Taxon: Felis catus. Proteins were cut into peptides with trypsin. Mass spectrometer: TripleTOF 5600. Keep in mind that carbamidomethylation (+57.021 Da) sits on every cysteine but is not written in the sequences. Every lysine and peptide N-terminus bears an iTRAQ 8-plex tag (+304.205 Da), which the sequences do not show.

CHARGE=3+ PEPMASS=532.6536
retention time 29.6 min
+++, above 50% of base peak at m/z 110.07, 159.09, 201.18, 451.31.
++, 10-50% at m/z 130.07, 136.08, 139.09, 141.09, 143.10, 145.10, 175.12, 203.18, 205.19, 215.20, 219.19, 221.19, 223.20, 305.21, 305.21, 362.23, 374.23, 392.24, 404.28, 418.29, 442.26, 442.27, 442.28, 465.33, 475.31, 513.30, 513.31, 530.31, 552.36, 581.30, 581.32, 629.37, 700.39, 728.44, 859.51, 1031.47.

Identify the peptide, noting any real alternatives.
HAILEVVGGQLR
Estimated probability: 0.99

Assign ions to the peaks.
mz,ion
175.12,y1
530.31,y5
629.37,y6
728.44,y7
442.27,b1
513.31,b2
110.07,immonium H

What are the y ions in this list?
y1, y5, y6 and y7.

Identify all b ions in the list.
b1 and b2.

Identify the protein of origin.
Aprataxin and PNKP like factor (APLF, A0ABI7Z2X4), residues 42 to 53.